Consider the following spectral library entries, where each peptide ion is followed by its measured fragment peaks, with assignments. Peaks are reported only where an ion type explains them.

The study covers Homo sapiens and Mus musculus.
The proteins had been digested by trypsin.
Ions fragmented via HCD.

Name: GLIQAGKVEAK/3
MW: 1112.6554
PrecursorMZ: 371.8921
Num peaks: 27
129.10 27 y1-H2O
130.09 10 y1-NH3
143.12 100 a2
147.11 17 y1
171.11 15 b2
186.12 4 internal-GK
200.14 2 y2-H2O
201.12 2 y2-NH3
214.16 2 internal-IQ-CO
218.15 18 y2
242.15 18 internal-IQ
257.16 3 internal-AGK
313.19 2 internal-IQA
316.19 3 y6++
329.18 4 y3-H2O
347.19 4 y3
351.71 5 y7++
406.73 21 y8-H2O++
407.23 38 y8-NH3++
415.74 8 y8++
446.26 5 y4
472.28 14 y9++
574.35 2 y5
631.38 12 y6
702.41 43 y7
813.45 10 y8-NH3
830.47 7 y8
Confidence: 0.99